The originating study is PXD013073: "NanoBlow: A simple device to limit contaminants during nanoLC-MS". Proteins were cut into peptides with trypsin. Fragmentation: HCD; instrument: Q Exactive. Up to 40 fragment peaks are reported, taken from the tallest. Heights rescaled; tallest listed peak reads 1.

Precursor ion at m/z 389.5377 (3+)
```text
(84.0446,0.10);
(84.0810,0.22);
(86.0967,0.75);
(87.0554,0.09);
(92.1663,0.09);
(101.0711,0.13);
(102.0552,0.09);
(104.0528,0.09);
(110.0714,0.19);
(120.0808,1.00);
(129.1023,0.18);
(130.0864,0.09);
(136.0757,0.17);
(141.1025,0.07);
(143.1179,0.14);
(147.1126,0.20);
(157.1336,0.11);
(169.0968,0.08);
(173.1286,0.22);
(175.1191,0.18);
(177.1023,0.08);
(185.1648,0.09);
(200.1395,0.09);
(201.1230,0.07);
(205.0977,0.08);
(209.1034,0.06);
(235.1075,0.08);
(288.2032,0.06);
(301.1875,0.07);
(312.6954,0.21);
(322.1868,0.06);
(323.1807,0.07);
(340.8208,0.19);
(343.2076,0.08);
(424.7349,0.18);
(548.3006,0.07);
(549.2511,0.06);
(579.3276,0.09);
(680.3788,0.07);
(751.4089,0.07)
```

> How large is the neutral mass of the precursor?
The expression (m/z − 1.00728) × 3 evaluates to 1165.591 Da.

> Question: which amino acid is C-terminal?
Lysine, K.

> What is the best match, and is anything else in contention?
FGNPAELHGPK [confident]

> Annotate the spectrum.
y1+	147.11
y3+	301.19
y6+	680.38
y7+	751.41
y8++	424.73
b2+	205.10
y1-H2O+	129.10
y1-NH3+	130.09
a2+	177.10
internal PA-CO	141.10
internal PA	169.10
immonium E-H2O	84.04
immonium K-NH3	84.08
immonium L/I	86.10
immonium N	87.06
immonium E	102.06
immonium H	110.07
immonium F	120.08

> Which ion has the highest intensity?
You are looking at immonium F at m/z 120.0808, which corresponds to the immonium ion of phenylalanine.

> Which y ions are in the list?
y1, y3, y6, y7 and y8.